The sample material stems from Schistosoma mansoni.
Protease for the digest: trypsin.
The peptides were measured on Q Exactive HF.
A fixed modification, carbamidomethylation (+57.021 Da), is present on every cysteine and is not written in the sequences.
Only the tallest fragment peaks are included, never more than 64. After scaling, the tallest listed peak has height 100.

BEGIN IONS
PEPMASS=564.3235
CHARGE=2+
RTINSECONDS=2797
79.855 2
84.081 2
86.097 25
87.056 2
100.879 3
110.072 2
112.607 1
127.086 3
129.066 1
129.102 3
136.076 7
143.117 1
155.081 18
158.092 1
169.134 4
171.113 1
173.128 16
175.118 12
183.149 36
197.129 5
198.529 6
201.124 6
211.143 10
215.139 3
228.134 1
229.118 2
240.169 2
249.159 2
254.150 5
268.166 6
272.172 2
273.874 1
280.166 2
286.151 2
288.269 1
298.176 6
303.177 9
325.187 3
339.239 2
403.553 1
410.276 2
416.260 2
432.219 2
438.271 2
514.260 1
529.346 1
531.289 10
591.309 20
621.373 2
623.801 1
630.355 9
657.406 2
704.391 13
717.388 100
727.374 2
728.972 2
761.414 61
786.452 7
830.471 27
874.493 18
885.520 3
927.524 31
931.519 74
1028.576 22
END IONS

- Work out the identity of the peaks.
  y1 175.118, y5 591.309, y6 704.391, y7 761.414, y8 874.493, y9 931.519, y10 1028.576, b2 197.129, b3 254.150, y1-17 158.092, y2-18 286.151, a2 169.134, int. PG-28 127.086, int. GL-28 143.117, int. PG 155.081, int. GL 171.113, int. LS-28 173.128, int. LS 201.124, int. GLG 228.134, int. VE 229.118, int. PGL 268.166, int. PGLG 325.187, int. PGLGL 438.271, imm. L/I 86.097

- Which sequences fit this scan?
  {"VPGLGLSTVER": 0.99}

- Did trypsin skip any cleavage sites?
  Zero.